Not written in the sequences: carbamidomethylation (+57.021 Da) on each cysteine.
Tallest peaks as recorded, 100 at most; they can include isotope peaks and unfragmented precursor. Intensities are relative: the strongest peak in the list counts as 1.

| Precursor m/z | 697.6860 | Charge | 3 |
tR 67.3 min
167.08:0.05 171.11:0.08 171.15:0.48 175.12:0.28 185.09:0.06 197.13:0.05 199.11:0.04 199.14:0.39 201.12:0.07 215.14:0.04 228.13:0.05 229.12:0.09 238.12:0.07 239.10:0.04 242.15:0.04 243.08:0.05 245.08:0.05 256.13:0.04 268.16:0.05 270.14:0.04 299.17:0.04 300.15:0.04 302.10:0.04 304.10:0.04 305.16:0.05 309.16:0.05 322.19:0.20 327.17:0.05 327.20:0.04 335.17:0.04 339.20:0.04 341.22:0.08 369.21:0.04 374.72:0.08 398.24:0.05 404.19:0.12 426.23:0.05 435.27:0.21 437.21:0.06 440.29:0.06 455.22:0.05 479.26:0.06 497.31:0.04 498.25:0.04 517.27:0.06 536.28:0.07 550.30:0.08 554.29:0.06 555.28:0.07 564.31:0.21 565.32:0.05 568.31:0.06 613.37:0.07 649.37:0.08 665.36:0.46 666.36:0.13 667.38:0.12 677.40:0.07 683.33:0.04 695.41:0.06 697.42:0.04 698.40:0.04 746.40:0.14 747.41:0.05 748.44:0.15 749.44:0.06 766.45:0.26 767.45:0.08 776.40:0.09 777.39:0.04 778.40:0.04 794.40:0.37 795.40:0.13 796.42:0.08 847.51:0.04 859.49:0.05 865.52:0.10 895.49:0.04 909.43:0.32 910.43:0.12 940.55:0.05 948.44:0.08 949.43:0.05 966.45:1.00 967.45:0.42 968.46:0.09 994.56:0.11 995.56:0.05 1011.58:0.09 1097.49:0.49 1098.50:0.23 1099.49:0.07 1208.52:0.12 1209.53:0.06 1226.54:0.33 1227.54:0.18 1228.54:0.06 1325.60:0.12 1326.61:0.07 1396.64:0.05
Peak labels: y1 +R at 175.12; y2 +F at 322.19; y3 +L at 435.27; y4 +E at 564.31; y5 +T at 665.36; y6 +E at 794.40; y7 +D at 909.43; y7 2+ at 455.22; y8 +G at 966.45; y9 +M at 1097.49; y10 +E at 1226.54; y11 +V at 1325.60; y12 +A at 1396.64; b2 +VV at 199.14; b5 +LGA at 440.29; b6 +G at 497.31; b8 +PT at 695.41; b9 +A at 766.45; b10 +V at 865.52; b11 +E at 994.56; y2-NH3 at 305.16; y6-H2O at 776.40; y8-H2O at 948.44; y10-H2O at 1208.52; b8-H2O at 677.40; b9-H2O at 748.44; b10-H2O at 847.51; a2 at 171.15; internal LG at 171.11; internal PT at 199.11; internal VE-CO at 201.12; internal VE at 229.12; internal GPT-H2O at 238.12; internal LGA at 242.15; internal DE at 245.08; internal GPT at 256.13; internal PTA at 270.14; internal LGAG at 299.17; internal AVE at 300.15; internal GDE at 302.10; internal MGD at 304.10; internal AGPT at 327.17; internal VLGA at 341.22; internal PTAV at 369.21; y4 M+1 at 565.32; y5 M+1 at 666.36; b9-H2O M+1 at 749.44; b9 M+1 at 767.45; y6-H2O M+1 at 777.39; y6-H2O M+2 at 778.40; y6 M+1 at 795.40; y7 M+1 at 910.43; y8-H2O M+1 at 949.43; y8 M+1 at 967.45; y8 M+2 at 968.46; b11 M+1 at 995.56; y9 M+1 at 1098.50; y9 M+2 at 1099.49; y10-H2O M+1 at 1209.53; y10 M+1 at 1227.54; y10 M+2 at 1228.54; y11 M+1 at 1326.61
Sequences that fit:
1) VVLGAGPTAVEMGDETELFR - 99%
Molecular formula: C91H147N23O31S; Calculated monoisotopic mass: 2090.0354 Da; Precursor mass error: +0.4 ppm; Matched intensity: 80%; Measured neutral mass: 2090.036 Da; Residues the ladder does not order: L3-A5, P7-T8

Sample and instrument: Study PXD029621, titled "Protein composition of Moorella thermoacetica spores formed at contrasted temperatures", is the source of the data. The sample under study is from Moorella thermoacetica ATCC 39073. Experimental condition: strain: ATCC 39073; material: spores; treatment: sporulation at 55 °C; medium: meat liver agar; extract: total spore protein extract. Digestion enzyme: trypsin. How were the spectra acquired? On Exactive Plus, using HCD.